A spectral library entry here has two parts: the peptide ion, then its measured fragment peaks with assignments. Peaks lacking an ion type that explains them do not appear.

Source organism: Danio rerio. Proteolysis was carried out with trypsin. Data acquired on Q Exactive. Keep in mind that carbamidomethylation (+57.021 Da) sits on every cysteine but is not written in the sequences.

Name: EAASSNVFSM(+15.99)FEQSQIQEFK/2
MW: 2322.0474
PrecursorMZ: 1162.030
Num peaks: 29
201.087 28 b2
272.123 22 b3
289.114 24 internal-SSN
294.181 80 y2
341.145 59 b4-18
405.213 36 y3-18
423.224 48 y3
533.271 30 y4-18
534.256 59 y4-17
542.218 33 b6-18
543.207 34 b6-17
551.283 64 y4
641.294 77 b7-18
642.280 41 b7-17
659.301 55 b7
664.368 60 y5
792.422 40 y6
879.459 74 y7
990.479 29 y8-17
1007.519 55 y8
1136.553 58 y9
1283.630 94 y10
1366.664 35 y11-64
1430.676 45 y11
1453.696 87 y12-64
1517.689 77 y12
1600.760 100 y13-64
1664.751 91 y13
1763.824 30 y14
Probability correct: 99%